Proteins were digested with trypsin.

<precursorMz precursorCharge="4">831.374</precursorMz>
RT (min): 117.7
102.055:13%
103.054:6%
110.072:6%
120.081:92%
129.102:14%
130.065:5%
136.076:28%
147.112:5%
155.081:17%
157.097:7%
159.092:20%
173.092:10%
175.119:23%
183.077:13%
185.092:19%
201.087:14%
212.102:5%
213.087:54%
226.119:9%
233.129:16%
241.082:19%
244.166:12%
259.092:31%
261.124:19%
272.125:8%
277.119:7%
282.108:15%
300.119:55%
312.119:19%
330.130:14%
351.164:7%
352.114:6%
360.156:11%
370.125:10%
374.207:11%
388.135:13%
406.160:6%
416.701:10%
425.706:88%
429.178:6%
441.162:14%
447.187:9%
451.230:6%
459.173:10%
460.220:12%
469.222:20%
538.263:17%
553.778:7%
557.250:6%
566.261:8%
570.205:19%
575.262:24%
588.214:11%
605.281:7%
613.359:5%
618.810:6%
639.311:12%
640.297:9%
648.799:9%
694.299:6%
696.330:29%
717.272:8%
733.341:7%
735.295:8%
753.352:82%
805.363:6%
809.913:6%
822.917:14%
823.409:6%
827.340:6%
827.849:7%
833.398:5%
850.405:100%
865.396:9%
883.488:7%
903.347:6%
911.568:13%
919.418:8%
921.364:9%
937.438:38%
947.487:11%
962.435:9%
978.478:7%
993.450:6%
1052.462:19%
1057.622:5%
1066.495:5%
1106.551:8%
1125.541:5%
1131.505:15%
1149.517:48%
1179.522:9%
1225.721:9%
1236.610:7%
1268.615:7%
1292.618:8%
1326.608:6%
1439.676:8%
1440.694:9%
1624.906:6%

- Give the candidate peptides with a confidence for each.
  EAEEEFWQNQHPQPYIFPDSPGGTSFER
ID confidence: confident

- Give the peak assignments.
  y1 (175.119) | y3 (451.230) | y3++ (226.119) | y4 (538.263) | y5 (639.311) | y6 (696.330) | y7 (753.352) | y8 (850.405) | y8++ (425.706) | y9 (937.438) | y9++ (469.222) | y10 (1052.462) | y11 (1149.517) | y11++ (575.262) | y12++ (648.799) | b2 (201.087) | b3 (330.130) | b4 (459.173) | b5 (588.214) | b7 (921.364) | y4-NH3++ (261.124) | y8-H2O++ (416.701) | y9-H2O (919.418) | y9-H2O++ (460.220) | y11-H2O (1131.505) | y11-H2O++ (566.261) | b2-H2O (183.077) | b3-H2O (312.119) | b4-H2O (441.162) | b5-H2O (570.205) | b6-H2O (717.272) | b7-H2O (903.347) | a1 (102.055) | a2 (173.092) | internal PG (155.081) | internal SP-CO (157.097) | internal SP (185.092) | internal PGG (212.102) | internal PD (213.087) | internal EE-H2O (241.082) | internal EE (259.092) | internal EF (277.119) | internal PDS-H2O (282.108) | internal PDS (300.119) | internal FPD (360.156) | internal EEE-H2O (370.125) | internal PYI (374.207) | internal EEE (388.135) | internal EEF (406.160) | internal FPDS (447.187) | internal WQNQ (557.250) | immonium H (110.072) | immonium F (120.081) | immonium Y (136.076) | immonium W (159.092)

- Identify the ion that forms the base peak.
  The signal at m/z 850.405 is annotated y8: the last 8 residues (PGGTSFER), charge 1+.